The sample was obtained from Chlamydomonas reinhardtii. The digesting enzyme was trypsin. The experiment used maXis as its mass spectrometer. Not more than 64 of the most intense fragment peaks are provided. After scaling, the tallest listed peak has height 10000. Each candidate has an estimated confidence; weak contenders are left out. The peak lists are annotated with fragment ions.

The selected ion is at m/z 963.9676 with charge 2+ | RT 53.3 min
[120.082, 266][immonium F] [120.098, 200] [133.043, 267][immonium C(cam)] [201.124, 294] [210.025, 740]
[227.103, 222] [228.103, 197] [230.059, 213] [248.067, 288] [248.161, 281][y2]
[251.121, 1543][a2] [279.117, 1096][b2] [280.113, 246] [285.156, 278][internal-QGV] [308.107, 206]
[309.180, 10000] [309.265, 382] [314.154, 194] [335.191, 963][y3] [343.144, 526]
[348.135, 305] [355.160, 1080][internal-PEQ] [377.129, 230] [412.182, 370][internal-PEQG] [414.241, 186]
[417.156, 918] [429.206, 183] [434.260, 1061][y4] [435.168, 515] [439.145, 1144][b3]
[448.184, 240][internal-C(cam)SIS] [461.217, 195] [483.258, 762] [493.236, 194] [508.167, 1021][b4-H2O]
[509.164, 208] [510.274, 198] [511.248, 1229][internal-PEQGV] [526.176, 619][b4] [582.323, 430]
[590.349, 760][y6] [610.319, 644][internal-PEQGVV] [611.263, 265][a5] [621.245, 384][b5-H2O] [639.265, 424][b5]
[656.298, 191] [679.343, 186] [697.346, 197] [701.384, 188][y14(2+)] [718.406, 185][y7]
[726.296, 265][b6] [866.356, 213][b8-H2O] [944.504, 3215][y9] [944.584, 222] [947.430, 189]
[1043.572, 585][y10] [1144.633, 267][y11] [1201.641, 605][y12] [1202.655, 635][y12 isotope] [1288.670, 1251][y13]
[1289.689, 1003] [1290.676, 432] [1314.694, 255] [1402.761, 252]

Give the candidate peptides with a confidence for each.
MFC(cam)SISGTVPEQGVVSTK
Confidence in the match: 0.99

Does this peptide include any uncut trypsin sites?
Zero.

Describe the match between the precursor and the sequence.
Calc. m/z 963.9686, error -1.1 ppm.

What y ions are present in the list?
y2, y3, y4, y6, y7, y9, y10, y11, y12, y13 and y14.

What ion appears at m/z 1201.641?
The m/z 1201.641 peak is y12, meaning the last 12 residues (GTVPEQGVVSTK), charge 1+.